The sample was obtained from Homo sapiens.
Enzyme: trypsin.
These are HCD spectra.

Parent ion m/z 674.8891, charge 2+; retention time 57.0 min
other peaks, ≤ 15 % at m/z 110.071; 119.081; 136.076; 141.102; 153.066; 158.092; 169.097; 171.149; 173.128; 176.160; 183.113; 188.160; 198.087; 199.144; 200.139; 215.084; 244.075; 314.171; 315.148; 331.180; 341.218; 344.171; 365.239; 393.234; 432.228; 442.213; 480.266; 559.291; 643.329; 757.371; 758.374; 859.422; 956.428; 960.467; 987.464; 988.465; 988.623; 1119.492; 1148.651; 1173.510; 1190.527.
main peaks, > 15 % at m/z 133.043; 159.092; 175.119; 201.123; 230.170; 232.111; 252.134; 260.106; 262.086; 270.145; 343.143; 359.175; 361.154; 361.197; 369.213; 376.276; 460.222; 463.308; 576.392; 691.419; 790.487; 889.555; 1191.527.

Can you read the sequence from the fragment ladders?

The 2+ precursor at m/z 674.8891 corresponds to a neutral mass of 1347.764 Da.

y ladder, read from the C-terminal end, beginning with water plus a proton (19.018):
y1 376.276: +357.258 = K(+229.16)
y2 463.308: +87.032 = S
y3 576.392: +113.084 = L/I
y4 691.419: +115.027 = D
y5 790.487: +99.068 = V
y6 889.555: +99.068 = V
y7 988.623: +99.068 = V
y8 1148.651: +160.028 = C(+57.02)
Gap between the last y ion and the whole peptide (MH+): 200.12 = a mass that would fit L/I + S, or T + V

The b-ion series, read from the N-terminus, with a start of 1.007 (one proton):
b2 201.123: +200.116 = a mass that would fit L/I + S, or T + V
b3 361.154: +160.031 = C(+57.02)
b4 460.222: +99.068 = V
b5 559.291: +99.069 = V

Result: [gap 200.116]C[Carbamidomethyl]VVVDLSK[TMT6plex], incomplete where a mass is shown. L stands for leucine or isoleucine, which have the same mass.

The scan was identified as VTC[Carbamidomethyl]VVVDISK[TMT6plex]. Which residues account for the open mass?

VT weighs 200.116, for the gap of 200.116.
Total: 1347.763 Da calculated, 1347.764 Da from the precursor.

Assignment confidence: secure, 99%
Ion assignments: 133.043 is C(cam) immonium | 171.149 is int(VV-CO) | 173.128 is a2 | 183.113 is b2-H2O | 199.144 is int(VV) | 201.123 is b2 | 230.170 is whole tag | 232.111 is int(C[Carbamidomethyl]V-CO) | 244.075 is int(TC[Carbamidomethyl]-H2O) | 260.106 is int(C[Carbamidomethyl]V) | 262.086 is int(TC[Carbamidomethyl]) | 314.171 is int(VVD) | 343.143 is b3-H2O | 359.175 is int(C[Carbamidomethyl]VV) | 361.154 is b3 | 376.276 is y1 | 432.228 is a4 | 442.213 is b4-H2O | 460.222 is b4 | 463.308 is y2 | 559.291 is b5 | 576.392 is y3 | 691.419 is y4 | 790.487 is y5 | 889.555 is y6 | 988.623 is y7 | 1148.651 is y8